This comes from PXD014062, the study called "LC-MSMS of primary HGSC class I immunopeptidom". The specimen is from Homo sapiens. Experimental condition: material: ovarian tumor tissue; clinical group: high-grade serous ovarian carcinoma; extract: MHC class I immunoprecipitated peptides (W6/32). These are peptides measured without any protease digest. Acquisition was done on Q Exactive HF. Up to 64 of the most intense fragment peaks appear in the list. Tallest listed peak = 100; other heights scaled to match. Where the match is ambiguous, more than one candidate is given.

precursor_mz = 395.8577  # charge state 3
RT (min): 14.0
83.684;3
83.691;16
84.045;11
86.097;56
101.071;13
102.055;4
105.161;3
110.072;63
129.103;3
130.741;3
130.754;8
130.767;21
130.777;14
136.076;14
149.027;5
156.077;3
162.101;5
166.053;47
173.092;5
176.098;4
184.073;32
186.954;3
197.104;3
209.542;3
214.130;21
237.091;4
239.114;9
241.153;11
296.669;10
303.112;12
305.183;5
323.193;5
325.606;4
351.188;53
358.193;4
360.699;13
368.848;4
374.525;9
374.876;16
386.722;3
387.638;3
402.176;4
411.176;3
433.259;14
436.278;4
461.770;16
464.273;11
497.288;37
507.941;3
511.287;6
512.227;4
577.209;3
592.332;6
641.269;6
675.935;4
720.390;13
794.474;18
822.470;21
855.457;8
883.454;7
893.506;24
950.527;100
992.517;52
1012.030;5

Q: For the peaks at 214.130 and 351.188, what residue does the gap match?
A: gap=137.058; residue=histidine (H); residue mass=137.059

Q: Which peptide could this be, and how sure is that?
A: GRHIQQYHM(ox)
Est. probability: 99%

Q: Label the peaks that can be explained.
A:
- imm(Q-NH3), 84.045
- imm(L/I), 86.097
- imm(Q), 101.071
- y1-CH4SO, 102.055
- imm(H), 110.072
- imm(Y), 136.076
- y1, 166.053
- b3^2+, 176.098
- b2-NH3, 197.104
- b2, 214.130
- y2-CH4SO, 239.114
- b5^2+, 296.669
- y2, 303.112
- a3, 323.193
- b3, 351.188
- b6^2+, 360.699
- precursor-CH4SO^3+, 374.525
- y3-CH4SO, 402.176
- a4, 436.278
- b4, 464.273
- y4-NH3, 577.209
- b5, 592.332
- b6, 720.390
- a7, 855.457
- b7, 883.454

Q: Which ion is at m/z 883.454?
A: The signal at m/z 883.454 corresponds to b7, namely the first 7 residues (GRHIQQY), charge 1+.

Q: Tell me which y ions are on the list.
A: y1 and y2.

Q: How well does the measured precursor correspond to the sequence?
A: The calculated m/z equals 395.8576; accordingly, the error equals +0.3 ppm.

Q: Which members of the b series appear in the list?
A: b2, b3, b4, b5, b6 and b7.